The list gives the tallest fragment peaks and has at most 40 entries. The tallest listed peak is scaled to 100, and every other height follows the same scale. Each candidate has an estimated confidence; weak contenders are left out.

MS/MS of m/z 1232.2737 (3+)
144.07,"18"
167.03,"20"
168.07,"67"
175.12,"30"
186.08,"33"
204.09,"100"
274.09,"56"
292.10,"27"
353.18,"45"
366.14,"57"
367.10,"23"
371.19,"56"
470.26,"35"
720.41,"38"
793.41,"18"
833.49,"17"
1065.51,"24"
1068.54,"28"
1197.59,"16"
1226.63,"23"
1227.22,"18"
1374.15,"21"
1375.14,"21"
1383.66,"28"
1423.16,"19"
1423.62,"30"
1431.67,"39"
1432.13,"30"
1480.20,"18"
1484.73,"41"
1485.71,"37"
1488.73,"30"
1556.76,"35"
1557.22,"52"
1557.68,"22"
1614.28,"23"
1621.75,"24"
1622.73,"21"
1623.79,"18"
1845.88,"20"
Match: ELQVLHIDFLNQDNAVSHHTWEFQTSSPVFR - very strong, 99%
Mods: none
Calculated mass: 3693.7964 Da
Mass error: +0.8 ppm
Bonds covered: 15 of 30
Measured neutral mass: 3693.799 Da
Identified fragments: y1 = 175.12 | b3-H2O = 353.18 | b3 = 371.19 | b4 = 470.26 | b6 = 720.41 | y7 = 793.41 | b7 = 833.49 | y18²⁺ = 1065.51 | y9 = 1068.54 | y10 = 1197.59 | y23²⁺ = 1374.15 | y11 = 1383.66 | y24-NH3²⁺ = 1423.16 | y24²⁺ = 1431.67 | y12 = 1484.73 | y26²⁺ = 1556.76 | y13 = 1621.75 | y15 = 1845.88

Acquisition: Sample source (organism): Homo sapiens. Protein cleavage by trypsin. Spectra were acquired on Q Exactive HF.